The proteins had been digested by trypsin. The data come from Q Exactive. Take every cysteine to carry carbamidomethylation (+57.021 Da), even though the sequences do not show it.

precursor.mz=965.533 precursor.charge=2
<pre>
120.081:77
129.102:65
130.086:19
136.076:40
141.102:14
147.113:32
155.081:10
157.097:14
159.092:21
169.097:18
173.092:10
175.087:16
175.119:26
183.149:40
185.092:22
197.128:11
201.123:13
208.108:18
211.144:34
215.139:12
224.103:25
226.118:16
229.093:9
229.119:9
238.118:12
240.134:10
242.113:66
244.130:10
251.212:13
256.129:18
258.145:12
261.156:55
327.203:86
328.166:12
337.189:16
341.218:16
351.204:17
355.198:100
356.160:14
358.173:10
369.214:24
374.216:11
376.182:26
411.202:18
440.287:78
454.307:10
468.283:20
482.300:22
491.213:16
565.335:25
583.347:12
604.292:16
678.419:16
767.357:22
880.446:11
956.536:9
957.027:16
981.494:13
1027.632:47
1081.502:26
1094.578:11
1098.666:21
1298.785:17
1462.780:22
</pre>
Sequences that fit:
1. QPFMQSLAPFTPIILAR, probable, 90%
PTMs: none
Neutral mass: 1929.051 Da
Order not shown by the fragments: Q1-P2, F3-Q5, S6-L7, P9-A16
Annotation:
<pre>
120.081:77 (immonium F)
129.102:65 (?)
130.086:19 (?)
136.076:40 (?)
141.102:14 (?)
147.113:32 (?)
155.081:10 (?)
157.097:14 (?)
159.092:21 (?)
169.097:18 (?)
173.092:10 (?)
175.087:16 (?)
175.119:26 (y1)
183.149:40 (?)
185.092:22 (?)
197.128:11 (?)
201.123:13 (?)
208.108:18 (b2-H2O)
211.144:34 (?)
215.139:12 (?)
224.103:25 (?)
226.118:16 (b2)
229.093:9 (?)
229.119:9 (?)
238.118:12 (?)
240.134:10 (?)
242.113:66 (?)
244.130:10 (?)
251.212:13 (?)
256.129:18 (?)
258.145:12 (?)
261.156:55 (?)
327.203:86 (?)
328.166:12 (?)
337.189:16 (?)
341.218:16 (?)
351.204:17 (?)
355.198:100 (?)
356.160:14 (b3-NH3)
358.173:10 (?)
369.214:24 (?)
374.216:11 (?)
376.182:26 (?)
411.202:18 (?)
440.287:78 (?)
454.307:10 (?)
468.283:20 (?)
482.300:22 (?)
491.213:16 (?)
565.335:25 (?)
583.347:12 (?)
604.292:16 (?)
678.419:16 (?)
767.357:22 (?)
880.446:11 (?)
956.536:9 (prec-H2O²⁺)
957.027:16 (prec-NH3²⁺)
981.494:13 (?)
1027.632:47 (y9)
1081.502:26 (?)
1094.578:11 (?)
1098.666:21 (y10)
1298.785:17 (y12)
1462.780:22 (?)
</pre>